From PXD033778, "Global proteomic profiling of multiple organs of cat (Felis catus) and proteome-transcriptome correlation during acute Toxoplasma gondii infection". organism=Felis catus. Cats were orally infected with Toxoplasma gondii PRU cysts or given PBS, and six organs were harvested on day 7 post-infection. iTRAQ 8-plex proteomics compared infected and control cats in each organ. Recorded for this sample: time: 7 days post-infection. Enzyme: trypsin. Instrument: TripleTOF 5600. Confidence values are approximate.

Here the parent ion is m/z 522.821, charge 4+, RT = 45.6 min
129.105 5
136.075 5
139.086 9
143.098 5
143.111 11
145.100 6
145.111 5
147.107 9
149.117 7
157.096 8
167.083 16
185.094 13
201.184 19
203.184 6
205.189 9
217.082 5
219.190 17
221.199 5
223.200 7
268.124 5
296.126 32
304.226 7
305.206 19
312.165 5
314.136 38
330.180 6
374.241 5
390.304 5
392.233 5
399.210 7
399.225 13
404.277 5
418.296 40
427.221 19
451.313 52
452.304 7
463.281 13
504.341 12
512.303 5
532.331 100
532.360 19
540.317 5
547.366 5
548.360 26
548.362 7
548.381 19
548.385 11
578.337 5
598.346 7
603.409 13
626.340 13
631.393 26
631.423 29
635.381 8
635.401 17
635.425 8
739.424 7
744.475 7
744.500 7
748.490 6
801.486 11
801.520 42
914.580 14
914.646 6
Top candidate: [+304.2054]-LNVIGIPSEIISPK[+304.2054]
Conf.: 99%
PTMs: an iTRAQ 8-plex tag on the N-terminus and an iTRAQ 8-plex tag on K14
Explained intensity: 46%
Cleavages seen: 9 of 13
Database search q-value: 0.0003
Source protein: Rhodanese domain-containing protein (PDPR, A0ABI7W0Z3)
Taxon: Felis catus
Ion assignments:
mz,ion
532.331,b2
451.313,y1
801.520,b5
418.296,b1
314.136,PSE internal
296.126,PSE-H2O internal
427.221,IPSE internal
635.401,y3
914.580,b6
603.409,a3
504.341,a2
635.381,y9-H2O^2+
548.362,y2
744.500,b4
748.490,y4
390.304,a1